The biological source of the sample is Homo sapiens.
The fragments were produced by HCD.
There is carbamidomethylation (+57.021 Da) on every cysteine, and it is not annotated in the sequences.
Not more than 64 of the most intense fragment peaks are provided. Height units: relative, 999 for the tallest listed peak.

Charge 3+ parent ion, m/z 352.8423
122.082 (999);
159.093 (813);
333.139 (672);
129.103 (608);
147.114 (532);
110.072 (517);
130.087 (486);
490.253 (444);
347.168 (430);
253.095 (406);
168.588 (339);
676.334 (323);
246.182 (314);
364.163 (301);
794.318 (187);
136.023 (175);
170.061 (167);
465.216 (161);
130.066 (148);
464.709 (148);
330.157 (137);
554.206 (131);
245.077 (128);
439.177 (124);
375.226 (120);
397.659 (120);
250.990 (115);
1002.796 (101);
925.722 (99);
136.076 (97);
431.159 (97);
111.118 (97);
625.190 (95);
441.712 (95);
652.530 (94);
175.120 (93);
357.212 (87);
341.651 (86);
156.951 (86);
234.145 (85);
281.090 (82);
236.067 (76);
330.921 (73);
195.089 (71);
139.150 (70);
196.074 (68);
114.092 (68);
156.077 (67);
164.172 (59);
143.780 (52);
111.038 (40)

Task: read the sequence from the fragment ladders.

Precursor m/z 352.8423 at 3+ works out to 1055.505 Da neutral mass.

The y-ion series, read from the C-terminus, with a start of 19.018 (water plus a proton):
y1 147.114: +128.096 = K
y2 246.182: +99.068 = V
y3 375.226: +129.044 = E
y4 490.253: +115.027 = D
y5 676.334: +186.081 = W
Subtracting the last y ion from MH+: 380.18 = a gap of unknown composition

Combined: [380.18]WDEVK. These steps give only the mass of each gap.

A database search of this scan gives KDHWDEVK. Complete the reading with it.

380.18 = KDH (calculated 380.181)
Whole peptide: calculated 1055.504 Da, measured 1055.505.

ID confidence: firm
Fragment assignments: Imm-H (110.07) | y1-H2O (129.10) | y1-NH3 (130.09) | y1 (147.11) | Imm-W (159.09) | int. DE (245.08) | y2 (246.18) | int. DH (253.10) | y5-NH3++ (330.16) | b5-NH3++ (333.14) | b5++ (341.65) | precursor-NH3+++ (347.17) | y3-H2O (357.21) | b3-NH3 (364.16) | y3 (375.23) | b6-NH3++ (397.66) | int. WDE (431.16) | int. DHW (439.18) | y7++ (464.71) | y4 (490.25) | int. DHWD (554.21) | y5 (676.33) | b6-NH3 (794.32)